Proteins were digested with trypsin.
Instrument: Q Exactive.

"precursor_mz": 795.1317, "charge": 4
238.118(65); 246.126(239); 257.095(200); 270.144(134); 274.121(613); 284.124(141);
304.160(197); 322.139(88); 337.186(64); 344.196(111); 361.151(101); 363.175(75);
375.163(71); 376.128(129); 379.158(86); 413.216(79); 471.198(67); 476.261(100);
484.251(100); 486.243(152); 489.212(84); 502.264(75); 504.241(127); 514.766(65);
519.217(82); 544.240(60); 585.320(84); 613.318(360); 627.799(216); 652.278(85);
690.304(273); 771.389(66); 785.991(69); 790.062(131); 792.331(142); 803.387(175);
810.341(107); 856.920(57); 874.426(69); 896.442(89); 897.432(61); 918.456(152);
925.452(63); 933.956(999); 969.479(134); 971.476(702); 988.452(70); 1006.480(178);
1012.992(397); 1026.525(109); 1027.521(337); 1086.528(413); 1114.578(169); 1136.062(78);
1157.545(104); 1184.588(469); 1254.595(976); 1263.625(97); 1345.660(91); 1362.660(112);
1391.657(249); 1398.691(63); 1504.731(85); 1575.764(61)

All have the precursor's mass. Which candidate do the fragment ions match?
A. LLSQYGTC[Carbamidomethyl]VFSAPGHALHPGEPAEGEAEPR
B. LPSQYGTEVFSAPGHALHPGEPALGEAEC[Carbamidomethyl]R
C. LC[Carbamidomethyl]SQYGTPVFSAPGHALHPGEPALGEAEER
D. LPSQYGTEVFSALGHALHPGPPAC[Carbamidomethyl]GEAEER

Final answer: C, LC[Carbamidomethyl]SQYGTPVFSAPGHALHPGEPALGEAEER.

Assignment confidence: near certain
Fragment ions:
- a(2), 246.13
- b(2), 274.12
- int(PGE), 284.12
- y(2), 304.16
- int(YGT), 322.14
- int(PVF), 344.20
- b(3), 361.15
- int(APGH), 363.18
- int(C[Carbamidomethyl]SQ), 376.13
- int(SQY), 379.16
- b(4)-H2O, 471.20
- int(PGHAL), 476.26
- y(9)++, 486.24
- b(4), 489.21
- int(PVFSA), 502.26
- y(4), 504.24
- int(PGHALH), 613.32
- y(12)++, 627.80
- b(5), 652.28
- y(6), 690.30
- y(23)+++, 790.06
- b(7)-H2O, 792.33
- y(7), 803.39
- b(7), 810.34
- y(16)++, 856.92
- y(8), 874.43
- y(18)-NH3++, 925.45
- y(18)++, 933.96
- y(19)++, 969.48
- y(9), 971.48
- b(9)-H2O, 988.45
- b(9), 1006.48
- y(20)++, 1012.99
- y(21)++, 1086.53
- y(22)++, 1136.06
- y(11), 1157.55
- y(23)++, 1184.59
- y(12), 1254.60
- y(25)++, 1263.63
- y(13), 1391.66
- y(14), 1504.73
- y(15), 1575.76